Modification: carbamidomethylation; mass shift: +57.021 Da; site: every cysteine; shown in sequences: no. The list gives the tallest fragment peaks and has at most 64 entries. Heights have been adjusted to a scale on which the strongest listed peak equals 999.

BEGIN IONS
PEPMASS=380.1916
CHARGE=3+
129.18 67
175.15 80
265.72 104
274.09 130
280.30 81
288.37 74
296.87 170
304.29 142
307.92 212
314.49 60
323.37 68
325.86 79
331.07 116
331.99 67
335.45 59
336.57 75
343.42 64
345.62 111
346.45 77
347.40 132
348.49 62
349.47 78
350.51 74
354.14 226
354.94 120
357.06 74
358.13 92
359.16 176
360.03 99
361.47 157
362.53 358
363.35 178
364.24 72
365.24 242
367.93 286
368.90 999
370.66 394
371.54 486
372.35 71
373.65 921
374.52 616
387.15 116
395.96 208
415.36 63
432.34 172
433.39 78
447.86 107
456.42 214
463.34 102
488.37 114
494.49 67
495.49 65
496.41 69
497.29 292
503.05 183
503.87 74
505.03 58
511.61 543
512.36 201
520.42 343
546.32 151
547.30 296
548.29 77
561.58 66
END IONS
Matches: {"VQHLNDQER": 0.99}
PTMs: none
Elemental formula: C46H75N17O17
Monoisotopic mass: 1137.5527 Da
Matched intensity: 15%
Bonds covered: 7 of 8
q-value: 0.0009
Precursor neutral mass: 1137.553 Da
Fragment ions: y1 +R 175.15, y2 +E 304.29, y3 +Q 432.34, y4 +D 547.30, y7^2 +HLN 456.42, y8^2 +Q 520.42, b3 +VQH 365.24, b5^2 +LN 296.87, y4 M+1 548.29

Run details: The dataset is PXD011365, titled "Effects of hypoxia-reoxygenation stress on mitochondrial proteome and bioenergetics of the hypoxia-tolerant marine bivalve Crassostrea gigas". This one is from Magallana gigas. The sample: material: gill mitochondria; extract: phosphoprotein-enriched mitochondrial proteins. The digestion used trypsin. Fragment masses are of low resolution, good to about 0.5 m/z.